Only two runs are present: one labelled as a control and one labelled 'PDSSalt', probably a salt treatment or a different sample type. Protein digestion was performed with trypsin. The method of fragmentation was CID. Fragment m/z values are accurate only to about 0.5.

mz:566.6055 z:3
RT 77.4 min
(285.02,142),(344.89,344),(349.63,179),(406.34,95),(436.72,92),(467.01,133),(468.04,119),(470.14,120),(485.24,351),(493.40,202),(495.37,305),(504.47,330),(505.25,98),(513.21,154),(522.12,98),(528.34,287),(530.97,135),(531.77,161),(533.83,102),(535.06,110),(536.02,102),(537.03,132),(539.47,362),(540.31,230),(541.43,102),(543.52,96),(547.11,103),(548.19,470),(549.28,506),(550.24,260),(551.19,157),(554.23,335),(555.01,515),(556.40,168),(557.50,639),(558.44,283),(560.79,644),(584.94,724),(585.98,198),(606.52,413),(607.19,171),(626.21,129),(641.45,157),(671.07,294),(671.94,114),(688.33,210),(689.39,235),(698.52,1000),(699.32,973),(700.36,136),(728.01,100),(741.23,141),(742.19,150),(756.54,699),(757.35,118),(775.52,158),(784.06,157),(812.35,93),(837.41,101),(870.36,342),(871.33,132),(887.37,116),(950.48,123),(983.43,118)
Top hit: WDDLLDEIIDDHAK - 99%
PTMs: none; Theoretical neutral mass: 1696.7944 Da; Intensity explained: 28%; Cleavages seen: 8 of 13; Neutral mass: 1696.795 Da; Order taken from the database: D6-E7, D11-K14
Matched peaks: 406.34 = y7^2+; 470.14 = y4; 528.34 = y9^2+; 557.50 = b9^2+; 560.79 = precursor-H2O^3+; 584.94 = y10^2+; 641.45 = y11^2+; 698.52 = y6; 756.54 = y13^2+; 887.37 = b7